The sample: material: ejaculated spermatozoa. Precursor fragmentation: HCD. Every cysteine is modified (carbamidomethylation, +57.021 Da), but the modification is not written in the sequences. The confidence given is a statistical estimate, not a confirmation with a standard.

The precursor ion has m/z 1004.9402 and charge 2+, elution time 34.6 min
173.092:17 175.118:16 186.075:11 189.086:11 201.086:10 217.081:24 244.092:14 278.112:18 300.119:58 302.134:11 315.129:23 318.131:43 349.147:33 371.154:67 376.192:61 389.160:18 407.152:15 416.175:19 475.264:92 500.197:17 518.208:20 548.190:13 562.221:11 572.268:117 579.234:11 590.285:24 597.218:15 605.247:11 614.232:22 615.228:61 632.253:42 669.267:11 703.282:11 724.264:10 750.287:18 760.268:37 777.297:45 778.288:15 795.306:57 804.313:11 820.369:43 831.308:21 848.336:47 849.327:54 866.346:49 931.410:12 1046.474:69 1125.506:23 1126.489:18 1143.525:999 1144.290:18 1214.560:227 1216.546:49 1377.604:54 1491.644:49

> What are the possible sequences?
SETAENYAPPETEDVSNR (confidence 99%)

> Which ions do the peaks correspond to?
y1 175.12
y3 376.19
y4 475.26
y5 590.29
y7 820.37
y9 1046.47
y10 1143.53
y10 2+ 572.27
y11 1214.56
y12 1377.60
y13 1491.64
b2 217.08
b3 318.13
b4 389.16
b5 518.21
b6 632.25
b7 795.31
b8 866.35
y8-H2O 931.41
y10-H2O 1125.51
y10-NH3 1126.49
b3-H2O 300.12
b4-H2O 371.15
b5-H2O 500.20
b6-H2O 614.23
b6-NH3 615.23
b7-H2O 777.30
b7-NH3 778.29
b8-H2O 848.34
b8-NH3 849.33
a2 189.09
internal TA 173.09
internal AE 201.09
internal EN 244.09
internal NY 278.11
internal ETA 302.13
internal AEN 315.13
internal NYA 349.15
internal ENY 407.15
internal TAEN 416.18
internal PPETED 669.27

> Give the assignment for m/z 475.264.
At m/z 475.264: y4, corresponding to the last 4 residues (VSNR), charge 1+.

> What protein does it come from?
Sperm acrosome membrane-associated protein 1 (SPACA1, Q9HBV2), residues 56 to 73.